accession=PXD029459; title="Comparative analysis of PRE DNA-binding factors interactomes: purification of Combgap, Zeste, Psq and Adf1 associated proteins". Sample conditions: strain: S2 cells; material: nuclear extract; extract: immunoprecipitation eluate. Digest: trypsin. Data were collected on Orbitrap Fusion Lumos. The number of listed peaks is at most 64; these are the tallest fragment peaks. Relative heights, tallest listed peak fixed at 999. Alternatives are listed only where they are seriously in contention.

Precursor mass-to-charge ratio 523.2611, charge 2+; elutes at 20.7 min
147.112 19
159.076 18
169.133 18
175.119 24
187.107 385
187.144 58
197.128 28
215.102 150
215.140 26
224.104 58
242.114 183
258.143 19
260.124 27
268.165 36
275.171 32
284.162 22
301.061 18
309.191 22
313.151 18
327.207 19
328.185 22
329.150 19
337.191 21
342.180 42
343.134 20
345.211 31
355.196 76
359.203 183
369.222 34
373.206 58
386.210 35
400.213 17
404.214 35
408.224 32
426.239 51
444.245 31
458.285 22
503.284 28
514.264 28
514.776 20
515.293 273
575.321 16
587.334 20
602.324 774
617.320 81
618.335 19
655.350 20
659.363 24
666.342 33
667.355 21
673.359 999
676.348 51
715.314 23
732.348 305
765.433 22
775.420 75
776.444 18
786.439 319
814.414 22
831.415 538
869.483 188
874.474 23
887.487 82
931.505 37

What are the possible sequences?
DVVDNVEQK
Conf.: 0.99

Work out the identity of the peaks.
831.415 = y7; 187.107 = a2; 732.348 = y6; 215.102 = b2; 617.320 = y5; 404.214 = y3; 275.171 = y2; 503.284 = y4; 514.264 = parent-H2O++; 715.314 = y6-NH3; 258.143 = y2-NH3; 147.112 = y1
Looks chimeric with: ASTLASGVPSR, 2+, precursor 523.29. Ions: 159.076 = b2; 175.119 = y1; 260.124 = b3; 359.203 = y3; 373.206 = b4; 444.245 = b5; 515.293 = y5; 602.324 = y6; 673.359 = y7; 786.439 = y8; 887.487 = y9